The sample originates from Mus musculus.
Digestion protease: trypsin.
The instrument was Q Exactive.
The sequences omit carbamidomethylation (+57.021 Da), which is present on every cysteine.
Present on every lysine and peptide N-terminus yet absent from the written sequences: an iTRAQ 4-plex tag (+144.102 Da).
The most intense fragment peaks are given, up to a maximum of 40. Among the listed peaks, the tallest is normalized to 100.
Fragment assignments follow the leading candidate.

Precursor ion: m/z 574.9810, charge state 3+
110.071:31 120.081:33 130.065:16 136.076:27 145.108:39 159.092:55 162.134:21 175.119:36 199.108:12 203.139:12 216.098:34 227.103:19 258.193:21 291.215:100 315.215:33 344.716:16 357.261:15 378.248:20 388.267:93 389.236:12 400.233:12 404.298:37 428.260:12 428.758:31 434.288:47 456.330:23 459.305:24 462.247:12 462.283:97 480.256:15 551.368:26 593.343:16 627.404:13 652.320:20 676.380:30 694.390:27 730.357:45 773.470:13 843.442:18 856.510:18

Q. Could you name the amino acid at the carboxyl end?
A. Lysine, i.e. K.

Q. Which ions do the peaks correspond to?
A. 120.081 [F immonium], 145.108 [cleaved tag], 159.092 [W immonium], 291.215 [y_1], 388.267 [y_2], 459.305 [y_3], 462.247 [b_3-H2O], 480.256 [b_3], 593.343 [b_4], 676.380 [b_5-H2O], 694.390 [b_5]

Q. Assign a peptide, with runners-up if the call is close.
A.
  TFSLTPEASWAPK 0.99

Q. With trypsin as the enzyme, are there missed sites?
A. There are none.

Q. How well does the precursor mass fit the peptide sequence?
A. Calc. m/z 574.9817, error -1.2 ppm.